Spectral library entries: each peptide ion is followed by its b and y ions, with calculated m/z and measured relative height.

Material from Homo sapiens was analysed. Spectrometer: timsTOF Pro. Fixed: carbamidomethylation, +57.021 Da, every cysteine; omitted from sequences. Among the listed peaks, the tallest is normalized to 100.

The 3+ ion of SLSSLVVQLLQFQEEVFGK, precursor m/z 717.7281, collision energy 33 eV
  351.203  60 "y3"
  450.271  72 "y4"
  488.271  39 "b5"
  587.340  58 "b6"
  708.356  86 "y6"
  814.467  53 "b8"
  983.483  41 "y8"
  1111.542  23 "y9"
  1224.626  100 "y10"

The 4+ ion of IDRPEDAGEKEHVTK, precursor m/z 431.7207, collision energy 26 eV
  248.160  48 "y2"
  347.229  72 "y3"
  435.738  100 "y7(2+)"
  464.248  62 "y8(2+)"
  484.288  45 "y4"
  557.280  64 "y10(2+)"
  613.330  44 "y5"
  670.328  67 "y12(2+)"
  726.342  43 "b6"
  741.425  48 "y6"
  854.400  50 "b8"

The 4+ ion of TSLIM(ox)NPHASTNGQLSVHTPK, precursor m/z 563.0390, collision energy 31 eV
  244.166  48 "y2"
  302.171  100 "b3"
  345.213  41 "y3"
  482.272  45 "y4"
  491.245  88 "b9(2+)"
  540.793  39 "y10(2+)"
  562.291  67 "b5"
  581.341  52 "y5"
  591.317  6 "y11(2+)"
  668.373  43 "y6"
  676.333  37 "b6"
  781.457  36 "y7"
  787.408  62 "y15(2+)"
  791.388  40 "b15(2+)"
  844.429  42 "y16(2+)"
  909.515  20 "y8"
  966.537  39 "y9"
  981.482  54 "b9"

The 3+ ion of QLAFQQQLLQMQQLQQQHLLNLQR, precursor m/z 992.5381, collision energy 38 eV
  303.178  35 "y2"
  313.187  51 "b3"
  416.262  34 "y3"
  460.255  25 "b4"
  511.299  53 "y8(2+)"
  530.305  33 "y4"
  575.328  100 "y9(2+)"
  588.314  51 "b5"
  639.357  30 "y10(2+)"
  643.389  55 "y5"
  695.899  45 "y11(2+)"
  716.373  32 "b6"
  756.473  26 "y6"
  823.958  42 "y13(2+)"
  844.431  15 "b7"
  889.478  38 "y14(2+)"
  893.532  50 "y7"
  953.507  31 "y15(2+)"
  957.515  13 "b8"
  1010.049  54 "y16(2+)"
  1021.590  42 "y8"
  1066.591  30 "y17(2+)"
  1070.599  34 "b9"
  1130.621  12 "y18(2+)"
  1167.113  51 "b19(2+)"
  1194.650  41 "y19(2+)"
  1258.679  39 "y20(2+)"
  1277.707  27 "y10"
  1329.698  26 "b11"
  1332.214  18 "y21(2+)"
  1367.732  31 "y22(2+)"

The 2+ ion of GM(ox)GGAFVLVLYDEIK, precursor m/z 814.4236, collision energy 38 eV
  390.144  100 "b5"
  504.266  53 "y4"
  537.213  39 "b6"
  636.281  99 "b7"
  667.330  82 "y5"
  749.365  49 "b8"
  780.414  83 "y6"
  879.482  97 "y7"
  992.566  46 "y8"
  1091.635  67 "y9"

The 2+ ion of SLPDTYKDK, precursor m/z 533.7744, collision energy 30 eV
  147.113  12 "y1"
  390.235  65 "y3"
  553.298  79 "y4"
  654.346  100 "y5"
  769.373  93 "y6"
  866.425  96 "y7"

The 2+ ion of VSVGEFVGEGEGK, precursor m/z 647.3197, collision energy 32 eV
  286.176  80 "b3"
  343.198  47 "b4"
  390.198  61 "y4"
  472.240  55 "b5"
  519.241  33 "y5"
  576.262  100 "y6"
  619.309  39 "b6"
  675.331  75 "y7"
  822.399  68 "y8"
  951.442  40 "y9"
  961.463  29 "b10"
  1008.463  69 "y10"
  1107.532  17 "y11"
  1194.564  10 "y12"

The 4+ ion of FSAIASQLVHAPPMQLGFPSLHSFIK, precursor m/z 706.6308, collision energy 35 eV
  235.108  76 "b2"
  306.145  80 "b3"
  407.265  58 "y3"
  416.240  67 "y7(2+)"
  419.229  79 "b4"
  464.766  71 "y8(2+)"
  494.297  76 "y4"
  538.300  71 "y9(2+)"
  563.306  54 "b11(2+)"
  566.811  38 "y10(2+)"
  623.353  43 "y11(2+)"
  631.356  78 "y5"
  744.440  38 "y6"
  789.909  75 "b15(2+)"
  831.472  100 "y7"
  846.451  54 "b16(2+)"
  849.955  62 "y15(2+)"
  885.474  69 "y16(2+)"
  928.525  77 "y8"
  954.003  65 "y17(2+)"
  1075.594  7 "y9"
  1125.605  65 "b11"
  1132.615  57 "y10"
  1245.699  8 "y11"

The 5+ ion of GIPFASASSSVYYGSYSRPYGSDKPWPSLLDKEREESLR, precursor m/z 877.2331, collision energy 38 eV
  268.166  47 "b3"
  317.164  69 "y5(2+)"
  375.235  60 "y3"
  415.234  57 "b4"
  486.271  47 "b5"
  504.278  52 "y4"
  523.783  68 "y8(2+)"
  573.303  25 "b6"
  633.320  44 "y5"
  644.340  27 "b7"
  731.372  43 "b8"
  786.423  100 "y13(2+)"
  818.404  40 "b9"
  879.463  53 "y14(2+)"
  927.989  52 "y15(2+)"
  989.471  28 "b19(2+)"
  992.037  42 "y16(2+)"
  1330.631  33 "b13"
  1571.839  20 "y13"

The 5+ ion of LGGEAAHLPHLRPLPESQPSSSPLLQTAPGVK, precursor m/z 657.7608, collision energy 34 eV
  400.255  83 "y4"
  471.293  77 "y5"
  572.340  51 "y6"
  636.310  100 "b7"
  700.399  46 "y7"
  749.394  29 "b8"
  813.483  22 "y8"
  844.965  39 "b16(2+)"
  888.481  27 "b17(2+)"

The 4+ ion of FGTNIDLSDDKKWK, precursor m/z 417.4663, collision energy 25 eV
  333.192  55 "y2"
  352.708  82 "y5(2+)"
  461.287  39 "y3"
  567.793  97 "y9(2+)"
  589.382  39 "y4"
  648.299  59 "b6"
  704.409  100 "y5"
  906.468  33 "y7"